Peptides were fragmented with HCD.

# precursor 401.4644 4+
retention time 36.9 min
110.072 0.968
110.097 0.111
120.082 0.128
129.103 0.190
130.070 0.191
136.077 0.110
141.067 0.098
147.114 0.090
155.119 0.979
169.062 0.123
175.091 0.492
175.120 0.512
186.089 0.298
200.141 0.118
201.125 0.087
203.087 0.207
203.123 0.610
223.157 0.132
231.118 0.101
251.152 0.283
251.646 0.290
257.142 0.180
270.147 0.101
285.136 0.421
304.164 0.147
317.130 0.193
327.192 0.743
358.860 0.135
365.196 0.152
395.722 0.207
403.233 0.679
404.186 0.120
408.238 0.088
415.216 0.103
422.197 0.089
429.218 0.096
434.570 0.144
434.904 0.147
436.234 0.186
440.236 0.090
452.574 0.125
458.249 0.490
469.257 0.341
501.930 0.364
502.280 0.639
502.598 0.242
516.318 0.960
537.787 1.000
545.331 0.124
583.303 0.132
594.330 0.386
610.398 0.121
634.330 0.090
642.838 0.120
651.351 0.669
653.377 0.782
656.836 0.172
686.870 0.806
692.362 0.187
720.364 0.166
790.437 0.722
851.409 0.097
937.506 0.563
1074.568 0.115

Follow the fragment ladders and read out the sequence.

The precursor sits at m/z 401.4644 with charge 4+, so the neutral mass is 1601.828 Da.

y ladder from the C-terminus, baseline water + proton = 19.018:
y1 175.120: +156.102 = R
y2 304.164: +129.044 = E
y3 403.233: +99.069 = V
y4 516.318: +113.085 = L/I
y5 653.377: +137.059 = H
y6 790.437: +137.060 = H
y7 937.506: +147.069 = F
y8 1074.568: +137.062 = H
Beyond the last y ion, up to the whole peptide (MH+): 528.27 = a gap of unknown composition

The steps fix [528.27]HFHHLVER, where a mass stands for residues that they leave open. Each L may be isoleucine.

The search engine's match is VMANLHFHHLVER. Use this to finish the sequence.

528.27 = VMANL (calculated 528.273)
The whole peptide comes to 1601.825 Da, against 1601.828 measured.

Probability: 99%
Fragment ions: 175.120 is y1, 304.164 is y2, 403.233 is y3, 516.318 is y4, 653.377 is y5, 327.192 is y5++, 790.437 is y6, 395.722 is y6++, 937.506 is y7, 469.257 is y7++, 1074.568 is y8, 537.787 is y8++, 358.860 is y8+++, 594.330 is y9++, 651.351 is y10++, 434.570 is y10+++, 686.870 is y11++, 458.249 is y11+++, 501.930 is y12+++, 231.118 is b2, 642.838 is y10-NH3++, 203.123 is a2, 175.091 is internal-MA-CO, 186.089 is internal-AN, 203.087 is internal-MA, 223.157 is internal-LH-CO, 251.152 is internal-LH, 257.142 is internal-HF-CO, 285.136 is internal-HF, 317.130 is internal-MAN, 365.196 is internal-NLH, 422.197 is internal-HFH, 436.234 is internal-ANLH, 110.072 is immonium H, 120.082 is immonium F, 434.904 is y10+++ 13C